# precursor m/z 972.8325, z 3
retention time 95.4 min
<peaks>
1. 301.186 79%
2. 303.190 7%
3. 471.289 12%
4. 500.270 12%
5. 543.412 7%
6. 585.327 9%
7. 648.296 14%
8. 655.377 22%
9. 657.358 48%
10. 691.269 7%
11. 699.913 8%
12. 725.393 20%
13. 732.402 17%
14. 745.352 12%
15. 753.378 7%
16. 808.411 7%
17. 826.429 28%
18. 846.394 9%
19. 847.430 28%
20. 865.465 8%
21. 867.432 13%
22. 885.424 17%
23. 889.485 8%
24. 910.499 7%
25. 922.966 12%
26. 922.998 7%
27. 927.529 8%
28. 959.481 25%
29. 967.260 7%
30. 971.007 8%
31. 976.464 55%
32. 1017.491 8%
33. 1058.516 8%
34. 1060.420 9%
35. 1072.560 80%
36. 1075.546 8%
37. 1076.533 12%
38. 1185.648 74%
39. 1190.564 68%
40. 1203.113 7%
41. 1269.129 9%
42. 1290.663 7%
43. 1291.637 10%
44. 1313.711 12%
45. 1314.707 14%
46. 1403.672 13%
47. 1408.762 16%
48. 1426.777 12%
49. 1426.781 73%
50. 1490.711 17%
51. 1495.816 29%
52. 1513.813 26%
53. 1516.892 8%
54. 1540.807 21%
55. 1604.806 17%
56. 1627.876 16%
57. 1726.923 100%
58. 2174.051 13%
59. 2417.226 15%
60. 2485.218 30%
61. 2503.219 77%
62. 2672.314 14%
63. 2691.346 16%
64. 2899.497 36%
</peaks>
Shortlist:
1) IIGESPQTFVLQISNVDVEDFNGLPGK	99%
Modified residues: none | Theoretical neutral mass: 2915.4917 Da | Precursor mass error: -5.5 ppm | Bonds covered: 18 of 26 | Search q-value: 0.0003 | Observed mass: 2915.476 Da | Order not fixed by the main ion series: I1-S5, P6-Q7, F9-V10, P25-K27
Peaks accounted for:
- 1726.923: b16+
- 1072.560: b10+
- 301.186: y3+
- 2503.219: b23+
- 1185.648: b11+
- 1426.781: b13+
- 1190.564: y11+
- 976.464: y9+
- 2485.218: b23-H2O+
- 1495.816: b14-H2O+
- 826.429: b8+
- 847.430: y8+
- 1513.813: b14+
- 725.393: b7+
- 1490.711: y14+
- 732.402: y7+
- 1627.876: b15+
- 1408.762: b13-H2O+
- 2417.226: y22+
- 1314.707: b12+ 13C
- 2672.314: y25-H2O+
- 1403.672: y13+
- 922.966: y17++
- 1313.711: b12+
- 471.289: y5+
- 500.270: b5+
- 585.327: y6+
- 1075.546: y10+
- 1058.516: y10-NH3+
- 808.411: b8-H2O+

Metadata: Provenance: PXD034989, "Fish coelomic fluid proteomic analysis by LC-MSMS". Proteolytic enzyme: trypsin. Spectra from timsTOF Pro.